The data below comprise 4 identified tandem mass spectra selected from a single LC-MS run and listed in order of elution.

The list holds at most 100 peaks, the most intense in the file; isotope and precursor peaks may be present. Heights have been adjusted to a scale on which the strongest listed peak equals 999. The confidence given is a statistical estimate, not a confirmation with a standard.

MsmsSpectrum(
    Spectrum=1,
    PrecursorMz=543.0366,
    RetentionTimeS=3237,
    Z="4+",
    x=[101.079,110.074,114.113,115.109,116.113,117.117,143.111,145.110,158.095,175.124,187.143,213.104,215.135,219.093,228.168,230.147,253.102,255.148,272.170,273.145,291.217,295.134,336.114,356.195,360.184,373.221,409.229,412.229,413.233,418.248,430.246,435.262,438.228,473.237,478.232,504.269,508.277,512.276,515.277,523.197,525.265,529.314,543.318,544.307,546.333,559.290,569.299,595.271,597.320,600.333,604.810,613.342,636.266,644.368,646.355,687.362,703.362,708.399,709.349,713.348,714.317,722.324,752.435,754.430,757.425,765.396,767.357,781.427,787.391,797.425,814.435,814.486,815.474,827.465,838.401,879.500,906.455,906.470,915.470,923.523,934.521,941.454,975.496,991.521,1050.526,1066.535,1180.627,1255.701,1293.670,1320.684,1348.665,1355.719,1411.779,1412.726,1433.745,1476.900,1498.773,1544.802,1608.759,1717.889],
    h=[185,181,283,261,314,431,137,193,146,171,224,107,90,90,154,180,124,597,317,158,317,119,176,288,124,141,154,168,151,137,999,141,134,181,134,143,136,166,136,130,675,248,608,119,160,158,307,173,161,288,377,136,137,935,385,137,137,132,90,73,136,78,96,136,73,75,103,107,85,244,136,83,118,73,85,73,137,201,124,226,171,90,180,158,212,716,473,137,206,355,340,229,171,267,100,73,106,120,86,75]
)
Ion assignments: 272.170 (y2) | 373.221 (y3) | 430.246 (y4) | 644.368 (y6) | 814.486 (y8) | 529.314 (b3) | 1066.535 (b7) | 356.195 (b7^3+) | 569.299 (b8^2+) | 604.810 (b9^2+) | 158.095 (y1-17) | 255.148 (y2-17) | 412.229 (y4-18) | 797.425 (b5-17) | 525.265 (b7-17^2+) | 110.074 (Imm-H) | 145.110 (cleaved tag) | 114.113 (reporter) | 115.109 (reporter) | 116.113 (reporter) | 117.117 (reporter)
Rank 1: [+144.1021]-IRDREHDAAM[+15.9949]GITLGTPR
Est. probability: 99%
Backbone bonds with an ion: 9 of 17

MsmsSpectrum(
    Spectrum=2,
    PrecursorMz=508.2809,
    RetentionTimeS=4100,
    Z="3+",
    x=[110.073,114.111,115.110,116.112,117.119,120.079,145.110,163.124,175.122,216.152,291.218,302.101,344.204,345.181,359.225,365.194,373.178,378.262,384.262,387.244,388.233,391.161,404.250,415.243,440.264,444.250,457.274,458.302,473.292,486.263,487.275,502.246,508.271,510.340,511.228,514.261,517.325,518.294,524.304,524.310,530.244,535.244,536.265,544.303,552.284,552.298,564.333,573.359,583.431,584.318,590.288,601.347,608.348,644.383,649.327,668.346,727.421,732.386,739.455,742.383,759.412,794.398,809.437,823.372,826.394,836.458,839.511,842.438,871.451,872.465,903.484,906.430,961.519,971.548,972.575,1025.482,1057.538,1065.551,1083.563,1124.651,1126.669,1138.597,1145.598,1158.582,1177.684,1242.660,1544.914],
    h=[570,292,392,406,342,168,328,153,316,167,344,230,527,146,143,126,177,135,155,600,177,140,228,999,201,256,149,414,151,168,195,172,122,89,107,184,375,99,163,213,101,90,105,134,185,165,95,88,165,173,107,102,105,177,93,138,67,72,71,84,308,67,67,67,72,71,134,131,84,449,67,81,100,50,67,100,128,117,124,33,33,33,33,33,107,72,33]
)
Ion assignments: 458.302 (y4) | 644.383 (y6) | 759.412 (y7) | 971.548 (y9) | 344.204 (b3) | 415.243 (b4) | 552.298 (b5) | 1065.551 (b10) | 742.383 (y7-17) | 387.244 (a4) | 524.304 (a5) | 365.194 (int. GAHV) | 110.073 (Imm-H) | 145.110 (cleaved tag) | 114.111 (reporter) | 115.110 (reporter) | 116.112 (reporter) | 117.119 (reporter)
Rank 1: [+144.1021]-AAGAHVLDADVIAR
Est. probability: 90%
Backbone bonds with an ion: 6 of 13

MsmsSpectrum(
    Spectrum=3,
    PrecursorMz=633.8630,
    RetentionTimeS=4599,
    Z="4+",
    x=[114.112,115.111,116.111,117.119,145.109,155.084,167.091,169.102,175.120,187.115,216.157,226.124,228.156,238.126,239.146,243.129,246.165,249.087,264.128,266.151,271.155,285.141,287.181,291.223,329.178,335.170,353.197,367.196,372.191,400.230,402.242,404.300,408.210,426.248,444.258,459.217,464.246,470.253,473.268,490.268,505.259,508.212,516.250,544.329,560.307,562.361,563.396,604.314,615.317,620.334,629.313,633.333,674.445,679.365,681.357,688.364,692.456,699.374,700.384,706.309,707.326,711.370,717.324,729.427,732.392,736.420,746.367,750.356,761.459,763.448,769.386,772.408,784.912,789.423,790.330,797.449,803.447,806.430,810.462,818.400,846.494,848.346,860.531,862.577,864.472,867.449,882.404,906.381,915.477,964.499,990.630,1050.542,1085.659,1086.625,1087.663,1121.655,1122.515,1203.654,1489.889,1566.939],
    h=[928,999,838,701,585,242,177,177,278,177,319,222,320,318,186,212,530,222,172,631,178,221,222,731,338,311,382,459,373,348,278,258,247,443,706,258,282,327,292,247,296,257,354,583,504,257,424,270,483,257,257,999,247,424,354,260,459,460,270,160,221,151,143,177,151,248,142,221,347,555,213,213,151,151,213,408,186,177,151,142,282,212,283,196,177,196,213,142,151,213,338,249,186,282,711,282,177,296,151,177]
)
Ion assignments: 692.456 (y3) | 862.577 (y5) | 990.630 (y7) | 1087.663 (y8) | 544.329 (y8^2+) | 444.258 (b3) | 699.374 (b6) | 674.445 (y3-18) | 1086.625 (y20-18^2+) | 426.248 (b3-18) | 681.357 (b6-18) | 145.109 (cleaved tag) | 114.112 (reporter) | 115.111 (reporter) | 116.111 (reporter) | 117.119 (reporter) | 700.384 (b6 M+1)
Rank 1: [+144.1021]-TPTPGTPPAPPSVTPGAVAEK[+144.1021]K[+144.1021]
Est. probability: 90%
Backbone bonds with an ion: 6 of 21

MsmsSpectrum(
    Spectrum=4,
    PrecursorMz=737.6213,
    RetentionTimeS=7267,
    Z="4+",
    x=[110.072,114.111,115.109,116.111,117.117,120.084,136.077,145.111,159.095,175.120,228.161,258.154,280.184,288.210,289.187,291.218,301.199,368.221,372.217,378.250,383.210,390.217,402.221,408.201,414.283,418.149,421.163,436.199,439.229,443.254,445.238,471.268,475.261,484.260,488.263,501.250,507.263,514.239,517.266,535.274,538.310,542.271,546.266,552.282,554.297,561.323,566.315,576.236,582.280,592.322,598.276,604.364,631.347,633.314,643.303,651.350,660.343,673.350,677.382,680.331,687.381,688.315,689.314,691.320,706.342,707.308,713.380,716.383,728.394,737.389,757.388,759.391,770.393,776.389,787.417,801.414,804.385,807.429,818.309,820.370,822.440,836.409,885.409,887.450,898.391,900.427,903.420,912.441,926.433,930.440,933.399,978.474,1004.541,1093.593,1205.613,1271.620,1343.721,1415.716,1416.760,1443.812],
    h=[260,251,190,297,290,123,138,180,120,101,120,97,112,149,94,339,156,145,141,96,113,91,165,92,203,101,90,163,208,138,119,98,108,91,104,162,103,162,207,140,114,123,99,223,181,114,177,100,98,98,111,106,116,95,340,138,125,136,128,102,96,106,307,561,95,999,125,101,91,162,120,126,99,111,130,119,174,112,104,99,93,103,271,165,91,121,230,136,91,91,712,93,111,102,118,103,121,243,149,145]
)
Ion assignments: 175.120 (y1) | 933.399 (y8) | 1205.613 (y9) | 887.450 (y14^2+) | 436.199 (b3) | 535.274 (b4) | 707.308 (b6) | 903.420 (b8) | 471.268 (b4-64) | 517.266 (b4-18) | 689.314 (b6-18) | 885.409 (b8-18) | 408.201 (a3) | 145.111 (cleaved tag) | 114.111 (reporter) | 115.109 (reporter) | 116.111 (reporter) | 117.117 (reporter)
Rank 1: [+144.1021]-GM[+15.9949]SVGDPVLSAEQTPIK[+144.1021]PGNC[+45.9877]MPLR
Est. probability: 90%
Backbone bonds with an ion: 8 of 24

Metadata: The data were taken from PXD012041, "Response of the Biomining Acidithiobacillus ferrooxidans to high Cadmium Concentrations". The sample derives from Acidithiobacillus ferrooxidans ATCC 53993. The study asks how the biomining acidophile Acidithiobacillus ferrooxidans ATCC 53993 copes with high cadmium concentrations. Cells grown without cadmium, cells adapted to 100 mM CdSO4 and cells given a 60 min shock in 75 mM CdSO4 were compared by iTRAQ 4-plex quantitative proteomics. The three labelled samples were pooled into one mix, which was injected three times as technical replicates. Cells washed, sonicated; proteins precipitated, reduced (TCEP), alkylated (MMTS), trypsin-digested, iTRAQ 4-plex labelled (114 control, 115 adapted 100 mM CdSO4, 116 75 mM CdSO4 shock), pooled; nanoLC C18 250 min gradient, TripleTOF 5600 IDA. The sample: strain: ATCC 53993; material: cells; itraq mix: control (114), adapted to 100 mM CdSO4 (115), 60 min shock in 75 mM CdSO4 (116). The digest was prepared with trypsin. Acquired on TripleTOF 5600.